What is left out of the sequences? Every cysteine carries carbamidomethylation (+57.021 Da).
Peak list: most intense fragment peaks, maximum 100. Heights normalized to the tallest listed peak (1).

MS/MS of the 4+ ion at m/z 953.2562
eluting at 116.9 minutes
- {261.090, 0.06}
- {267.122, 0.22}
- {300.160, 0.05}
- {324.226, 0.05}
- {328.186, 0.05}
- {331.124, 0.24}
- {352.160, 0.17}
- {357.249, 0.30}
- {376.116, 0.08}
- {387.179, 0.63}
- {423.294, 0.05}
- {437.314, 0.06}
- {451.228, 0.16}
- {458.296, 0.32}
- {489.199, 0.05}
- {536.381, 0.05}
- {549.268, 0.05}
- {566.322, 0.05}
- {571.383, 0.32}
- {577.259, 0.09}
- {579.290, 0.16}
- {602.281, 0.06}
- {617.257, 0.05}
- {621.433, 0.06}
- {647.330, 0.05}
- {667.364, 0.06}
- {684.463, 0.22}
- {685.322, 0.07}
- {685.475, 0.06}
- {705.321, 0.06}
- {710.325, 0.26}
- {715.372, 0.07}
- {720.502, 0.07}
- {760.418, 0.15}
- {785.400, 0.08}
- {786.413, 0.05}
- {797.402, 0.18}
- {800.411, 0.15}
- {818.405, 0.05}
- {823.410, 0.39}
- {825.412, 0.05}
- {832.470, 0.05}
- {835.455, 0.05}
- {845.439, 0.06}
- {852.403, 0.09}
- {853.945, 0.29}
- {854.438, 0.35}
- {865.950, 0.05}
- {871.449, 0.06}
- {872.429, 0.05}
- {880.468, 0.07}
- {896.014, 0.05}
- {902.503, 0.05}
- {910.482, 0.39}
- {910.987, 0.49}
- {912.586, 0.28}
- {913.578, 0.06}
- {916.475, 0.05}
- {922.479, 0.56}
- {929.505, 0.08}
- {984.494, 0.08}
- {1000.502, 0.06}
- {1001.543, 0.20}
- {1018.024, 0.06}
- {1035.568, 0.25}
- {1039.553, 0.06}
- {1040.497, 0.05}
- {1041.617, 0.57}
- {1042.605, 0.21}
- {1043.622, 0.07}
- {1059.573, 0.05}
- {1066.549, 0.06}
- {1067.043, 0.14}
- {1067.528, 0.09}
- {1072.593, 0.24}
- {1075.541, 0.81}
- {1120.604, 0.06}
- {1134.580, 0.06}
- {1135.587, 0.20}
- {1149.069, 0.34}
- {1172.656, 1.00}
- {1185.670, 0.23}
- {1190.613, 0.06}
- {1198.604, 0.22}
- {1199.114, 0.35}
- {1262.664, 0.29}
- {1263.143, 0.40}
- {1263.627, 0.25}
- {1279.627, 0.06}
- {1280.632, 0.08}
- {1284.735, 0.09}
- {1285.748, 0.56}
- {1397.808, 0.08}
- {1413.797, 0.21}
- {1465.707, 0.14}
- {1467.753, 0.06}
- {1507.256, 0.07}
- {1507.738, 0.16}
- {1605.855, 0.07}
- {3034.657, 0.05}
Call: VDHVQMIVLDEADKLLSQDFVQIMEDIILTLPK with an M+1 precursor - 90%
Mods: none
Monoisotopic mass: 3808.0042 Da
Intensity explained: 60%
Bond coverage: 24 of 32
Protein match: Probable ATP-dependent RNA helicase DDX6 (DDX6, P26196)
Protein positions: 237-269
Neutral mass: 3808.996 Da (M+1 peak)
Peak identities:
261.090: internal ME
328.186: internal VLD
331.124: internal SQD
352.160: b3+
357.249: y3+
376.116: internal MED
451.228: b4+
458.296: y4+
489.199: internal IMED
571.383: y5+
579.290: b5+
684.463: y6+
710.325: b6+
797.402: b14++
823.410: b7+
845.439: b15-NH3++
853.945: b15++
910.482: b16++
910.987: b16++ isotope
912.586: y8+
922.479: b8+
1018.024: b18++
1035.568: b9+
1041.617: y9+
1066.549: b19-H2O++
1067.043: b19-NH3++
1075.541: b19++
1149.069: b20++
1172.656: y10+
1198.604: b21++
1199.114: b21++ isotope
1279.627: b11+
1280.632: b11+ isotope
1285.748: y11+
1413.797: y12+
1465.707: b13+

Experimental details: Material from Homo sapiens was analysed. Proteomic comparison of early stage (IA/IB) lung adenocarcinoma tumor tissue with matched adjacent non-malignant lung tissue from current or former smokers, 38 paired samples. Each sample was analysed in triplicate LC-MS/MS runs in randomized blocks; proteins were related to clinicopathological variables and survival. Sample details: material: lung tissue; clinical group: lung adenocarcinoma tumor; method: nanoLC-MS/MS, Q Exactive Plus, data-dependent, label-free. The protease used was trypsin. Fragmentation was done with HCD.